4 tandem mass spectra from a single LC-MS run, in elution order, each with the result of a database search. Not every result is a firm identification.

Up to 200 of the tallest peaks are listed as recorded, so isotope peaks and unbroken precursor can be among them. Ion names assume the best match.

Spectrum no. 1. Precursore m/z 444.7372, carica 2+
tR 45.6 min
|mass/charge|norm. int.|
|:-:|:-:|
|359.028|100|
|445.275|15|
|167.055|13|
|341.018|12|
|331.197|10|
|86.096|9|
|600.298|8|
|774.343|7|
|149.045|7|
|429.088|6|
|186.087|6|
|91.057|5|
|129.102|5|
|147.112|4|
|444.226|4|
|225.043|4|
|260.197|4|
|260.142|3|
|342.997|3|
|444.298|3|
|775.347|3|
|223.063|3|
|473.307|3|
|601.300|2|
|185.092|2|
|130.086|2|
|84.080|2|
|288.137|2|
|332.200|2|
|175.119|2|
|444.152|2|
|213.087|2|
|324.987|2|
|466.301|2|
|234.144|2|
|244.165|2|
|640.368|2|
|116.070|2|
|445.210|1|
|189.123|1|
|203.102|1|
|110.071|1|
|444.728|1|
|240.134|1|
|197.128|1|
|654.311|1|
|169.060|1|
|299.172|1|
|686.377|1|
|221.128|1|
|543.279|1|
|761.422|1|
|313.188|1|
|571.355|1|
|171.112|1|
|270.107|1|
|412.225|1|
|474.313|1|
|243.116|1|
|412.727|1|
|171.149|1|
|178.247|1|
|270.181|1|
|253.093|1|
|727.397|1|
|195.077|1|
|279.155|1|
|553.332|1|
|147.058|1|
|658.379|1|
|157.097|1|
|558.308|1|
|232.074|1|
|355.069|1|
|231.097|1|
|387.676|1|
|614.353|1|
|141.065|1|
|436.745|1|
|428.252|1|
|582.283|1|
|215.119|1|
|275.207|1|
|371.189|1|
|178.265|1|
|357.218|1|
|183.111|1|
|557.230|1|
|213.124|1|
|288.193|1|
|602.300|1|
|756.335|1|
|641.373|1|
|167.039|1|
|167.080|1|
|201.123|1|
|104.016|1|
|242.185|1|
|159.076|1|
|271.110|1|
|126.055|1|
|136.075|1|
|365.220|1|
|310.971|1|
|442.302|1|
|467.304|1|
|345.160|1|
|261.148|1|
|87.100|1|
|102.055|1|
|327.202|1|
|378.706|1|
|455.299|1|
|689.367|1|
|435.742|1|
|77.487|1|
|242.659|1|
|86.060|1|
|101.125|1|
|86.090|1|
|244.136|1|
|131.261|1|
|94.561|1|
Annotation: no assignments
Likeliest peptide: no reliable match

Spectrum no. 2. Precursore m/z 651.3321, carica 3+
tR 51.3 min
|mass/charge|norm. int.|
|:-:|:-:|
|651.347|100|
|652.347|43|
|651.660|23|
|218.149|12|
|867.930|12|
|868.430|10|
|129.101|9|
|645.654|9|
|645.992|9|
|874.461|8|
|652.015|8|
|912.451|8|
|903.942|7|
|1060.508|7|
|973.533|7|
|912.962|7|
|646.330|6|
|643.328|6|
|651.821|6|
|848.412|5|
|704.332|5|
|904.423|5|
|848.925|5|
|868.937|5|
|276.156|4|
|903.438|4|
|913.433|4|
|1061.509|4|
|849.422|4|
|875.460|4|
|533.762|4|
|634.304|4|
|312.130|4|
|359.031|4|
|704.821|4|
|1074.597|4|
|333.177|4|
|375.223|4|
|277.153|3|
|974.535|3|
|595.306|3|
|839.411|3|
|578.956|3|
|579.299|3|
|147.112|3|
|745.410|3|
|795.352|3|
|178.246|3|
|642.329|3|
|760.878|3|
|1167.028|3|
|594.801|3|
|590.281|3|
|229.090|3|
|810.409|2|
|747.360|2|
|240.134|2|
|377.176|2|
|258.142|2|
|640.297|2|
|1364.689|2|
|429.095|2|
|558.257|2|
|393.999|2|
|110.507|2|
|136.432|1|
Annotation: y1 +K at 147.112, y2 +A at 218.149, y3 +D at 333.177, y14²⁺ at 848.412, y15²⁺ +Q at 912.451, b11²⁺ at 704.332, b12²⁺ +I at 760.878, b13²⁺ +V at 810.409, b14²⁺ +D at 867.930, b15²⁺ +A at 903.438, y1-H2O at 129.101, y14-H2O²⁺ at 839.411, y15-NH3²⁺ at 903.942, b2-NH3 at 240.134, precursor-NH3³⁺ at 645.654, precursor-NH3³⁺ M+1 at 645.992, precursor-NH3³⁺ M+2 at 646.330, b14²⁺ M+1 at 868.430, b14²⁺ M+2 at 868.937
Likeliest peptide: KQEQDQIRN(deam)EHIVDAK (more likely than not); KQEQDQ(deam)IRNEHIVDAK (less likely); KQEQ(deam)DQIRNEHIVDAK (less likely)
Too few site-determining ions to place the modification firmly.

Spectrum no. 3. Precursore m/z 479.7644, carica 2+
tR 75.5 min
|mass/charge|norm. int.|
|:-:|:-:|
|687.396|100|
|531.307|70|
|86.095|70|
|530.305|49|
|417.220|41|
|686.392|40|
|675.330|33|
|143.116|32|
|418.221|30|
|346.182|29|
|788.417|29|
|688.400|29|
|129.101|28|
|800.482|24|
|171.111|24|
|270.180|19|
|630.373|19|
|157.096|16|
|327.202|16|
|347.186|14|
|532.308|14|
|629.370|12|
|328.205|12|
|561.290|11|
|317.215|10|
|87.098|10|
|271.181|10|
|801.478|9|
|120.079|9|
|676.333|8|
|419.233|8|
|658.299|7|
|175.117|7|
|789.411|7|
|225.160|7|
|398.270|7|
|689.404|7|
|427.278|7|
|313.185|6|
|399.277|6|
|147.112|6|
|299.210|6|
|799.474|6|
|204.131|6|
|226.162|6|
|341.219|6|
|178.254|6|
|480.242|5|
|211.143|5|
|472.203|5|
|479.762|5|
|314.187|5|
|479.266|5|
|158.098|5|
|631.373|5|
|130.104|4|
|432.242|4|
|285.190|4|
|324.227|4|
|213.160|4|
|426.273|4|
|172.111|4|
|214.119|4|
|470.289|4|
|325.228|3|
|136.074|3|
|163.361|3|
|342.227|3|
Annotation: y1 +K at 147.112, y2 +G at 204.131, y3 +L at 317.215, y4 +D at 432.242, y5 +E at 561.290, y6 +N at 675.330, y7 +L at 788.417, b2 +GL at 171.111, y1-H2O at 129.101, y6-NH3 at 658.299, a2 at 143.116, precursor²⁺ at 479.762, int LNED at 472.203, immonium L/I at 86.095, immonium L/I M+1 at 87.098, y1-H2O M+1 at 130.104, y6 M+1 at 676.333
Likeliest peptide: GLLNEDLGK (almost certain)
Bonds covered: 7 of 8

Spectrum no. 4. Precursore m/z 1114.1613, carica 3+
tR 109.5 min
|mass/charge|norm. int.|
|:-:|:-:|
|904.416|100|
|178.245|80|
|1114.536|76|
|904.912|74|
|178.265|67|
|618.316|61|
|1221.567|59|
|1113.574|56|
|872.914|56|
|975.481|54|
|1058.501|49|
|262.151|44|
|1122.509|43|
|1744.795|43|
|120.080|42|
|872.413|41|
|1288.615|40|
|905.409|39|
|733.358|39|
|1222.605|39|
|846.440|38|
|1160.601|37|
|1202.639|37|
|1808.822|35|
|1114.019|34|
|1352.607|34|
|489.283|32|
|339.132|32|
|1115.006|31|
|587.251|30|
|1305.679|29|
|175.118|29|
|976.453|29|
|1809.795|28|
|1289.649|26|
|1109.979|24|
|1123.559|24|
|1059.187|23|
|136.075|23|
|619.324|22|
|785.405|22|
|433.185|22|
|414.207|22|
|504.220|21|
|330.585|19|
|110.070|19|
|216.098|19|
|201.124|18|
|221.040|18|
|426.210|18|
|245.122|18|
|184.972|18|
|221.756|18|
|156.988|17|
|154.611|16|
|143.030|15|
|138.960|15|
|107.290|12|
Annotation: y1 +R at 175.118, y4 +SIN at 489.283, y5 +E at 618.316, y6 +D at 733.358, y7 +L at 846.440, y8 +E at 975.481, y9 +M(ox) at 1122.509, y10 +V at 1221.567, y11 +M at 1352.607, y16²⁺ at 904.416, y11-CH4SO at 1288.615, y16-CH4SO²⁺ at 872.413, b3-H2O at 433.185, int PN(deam)GSVM at 587.251, immonium F at 120.080, immonium Y at 136.075, y5 M+1 at 619.324, y16-CH4SO²⁺ M+1 at 872.914, y16²⁺ M+1 at 904.912, y16²⁺ M+2 at 905.409
Likeliest peptide: WTYEEFESFTNVPN(deam)GSVMVM(ox)ELDESINR (highly likely)
Bonds covered: 10 of 27

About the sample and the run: The digest was prepared with trypsin. Fragmentation method: HCD.